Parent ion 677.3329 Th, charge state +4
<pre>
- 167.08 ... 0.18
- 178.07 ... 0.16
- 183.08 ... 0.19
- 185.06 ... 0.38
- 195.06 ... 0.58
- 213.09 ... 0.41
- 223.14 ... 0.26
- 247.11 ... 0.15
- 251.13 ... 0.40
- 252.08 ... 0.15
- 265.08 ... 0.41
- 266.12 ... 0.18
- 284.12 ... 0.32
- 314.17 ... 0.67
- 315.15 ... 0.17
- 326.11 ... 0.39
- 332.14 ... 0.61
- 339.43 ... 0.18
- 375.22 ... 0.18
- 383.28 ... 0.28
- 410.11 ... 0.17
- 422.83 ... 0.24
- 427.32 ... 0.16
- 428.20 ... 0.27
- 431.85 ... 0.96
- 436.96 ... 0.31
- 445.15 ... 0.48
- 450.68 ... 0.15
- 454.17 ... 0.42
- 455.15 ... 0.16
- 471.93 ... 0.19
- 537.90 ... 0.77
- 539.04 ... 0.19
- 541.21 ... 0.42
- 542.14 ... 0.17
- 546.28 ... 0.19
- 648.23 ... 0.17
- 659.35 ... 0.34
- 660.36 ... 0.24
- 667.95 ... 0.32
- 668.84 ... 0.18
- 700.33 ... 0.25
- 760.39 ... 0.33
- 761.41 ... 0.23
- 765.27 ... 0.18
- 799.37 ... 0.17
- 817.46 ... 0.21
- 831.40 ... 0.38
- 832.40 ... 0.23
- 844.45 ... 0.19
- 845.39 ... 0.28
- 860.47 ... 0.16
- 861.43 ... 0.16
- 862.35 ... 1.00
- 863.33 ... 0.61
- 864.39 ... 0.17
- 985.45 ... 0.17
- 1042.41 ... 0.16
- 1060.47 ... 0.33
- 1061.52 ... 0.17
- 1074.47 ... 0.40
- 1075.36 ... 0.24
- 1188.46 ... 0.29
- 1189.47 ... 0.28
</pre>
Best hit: GHHLPSENLGK(+8.01)EPLDPDPSHSPSDK(+8.01) (99%)
Mods: a heavy SILAC label on K11 and a heavy SILAC label on K25 | Chemical formula: C103[13C]12H176N30[15N]4O41 | Precursor error: +0.3 ppm | Bond coverage: 12 of 24 | Protein: Torsin-1A-interacting protein 2 (TOR1AIP2, Q8NFQ8) | Organism: Homo sapiens | Precursor neutral mass: 2705.302 Da | Order taken from the database: G1-H2, P5-L9, K11-E12, P13-L14, P16-D17, S19-H20, P22-K25
Fragment ions:
y4 454.17
y5 541.21
y7 765.27
y7^2 383.28
y8 862.35
y8^2 431.85
y10 1074.47
y10^2 537.90
y11 1189.47
y13^2 700.33
y22^2 1188.46
b2 195.06
b3 332.14
b4 445.15
b4^2 223.14
b9 985.45
b10 1042.41
b18^3 648.23
a2 167.08
b8^2 or b12^3 436.96
y4 M+1 455.15
y8 M+1 863.33
y10 M+1 1075.36

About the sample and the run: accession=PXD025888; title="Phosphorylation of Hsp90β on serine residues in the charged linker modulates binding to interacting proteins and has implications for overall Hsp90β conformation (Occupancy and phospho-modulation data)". The sample comes from Homo sapiens. Note that the instrument was Orbitrap Fusion. The fragment scans are low resolution (about ±0.5 m/z).